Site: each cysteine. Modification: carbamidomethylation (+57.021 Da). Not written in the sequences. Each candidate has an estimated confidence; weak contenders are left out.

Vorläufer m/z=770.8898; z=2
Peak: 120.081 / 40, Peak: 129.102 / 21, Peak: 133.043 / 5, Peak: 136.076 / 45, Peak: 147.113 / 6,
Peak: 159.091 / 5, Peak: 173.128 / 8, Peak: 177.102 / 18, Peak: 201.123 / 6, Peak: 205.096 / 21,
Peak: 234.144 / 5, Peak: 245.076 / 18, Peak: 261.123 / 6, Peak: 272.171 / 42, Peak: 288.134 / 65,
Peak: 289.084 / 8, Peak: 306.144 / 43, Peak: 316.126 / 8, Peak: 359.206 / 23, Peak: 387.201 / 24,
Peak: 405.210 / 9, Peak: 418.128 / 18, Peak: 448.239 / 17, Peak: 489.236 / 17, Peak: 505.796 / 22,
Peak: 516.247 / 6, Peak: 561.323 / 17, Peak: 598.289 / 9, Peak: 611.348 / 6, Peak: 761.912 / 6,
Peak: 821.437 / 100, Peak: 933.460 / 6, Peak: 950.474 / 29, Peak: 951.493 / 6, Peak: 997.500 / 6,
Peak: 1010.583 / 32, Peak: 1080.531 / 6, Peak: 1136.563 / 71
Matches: {"GFTVWEPYIDVSK": 0.99}
PTMs: none
Monoisotopic mass: 1539.7609 Da
Error: +2.7 ppm
Bond coverage: 9 of 12
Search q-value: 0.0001
Peak labels: 120.081 = immonium F, 129.102 = y1-H2O, 136.076 = immonium Y, 147.113 = y1, 159.091 = immonium W, 173.128 = TV-CO internal, 177.102 = a2, 201.123 = TV internal, 205.096 = b2, 234.144 = y2, 261.123 = PY internal, 288.134 = b3-H2O, 306.144 = b3, 316.126 = WE internal, 387.201 = b4-H2O, 405.210 = b4, 448.239 = y4, 489.236 = PYID internal, 516.247 = TVWE internal, 561.323 = y5, 821.437 = y7, 933.460 = y8-NH3, 950.474 = y8, 1136.563 = y9

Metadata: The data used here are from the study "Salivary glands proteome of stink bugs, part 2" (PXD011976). Taxonomy: Nezara viridula. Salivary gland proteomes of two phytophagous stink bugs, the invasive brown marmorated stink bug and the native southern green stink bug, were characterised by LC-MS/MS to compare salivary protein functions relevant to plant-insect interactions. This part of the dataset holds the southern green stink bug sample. Salivary glands from four mature females dissected, crushed and sonicated in extraction buffer; reduced, alkylated, cleaned up with a 2D Clean-Up Kit, digested in solution with trypsin; LC-MS/MS on Q Exactive Plus, positive ion mode. Recorded for this sample: material: salivary glands; sex and stage: mature female; extract: soluble protein extract, trypsin digest. The peptides result from digestion with trypsin. The data come from Q Exactive Plus.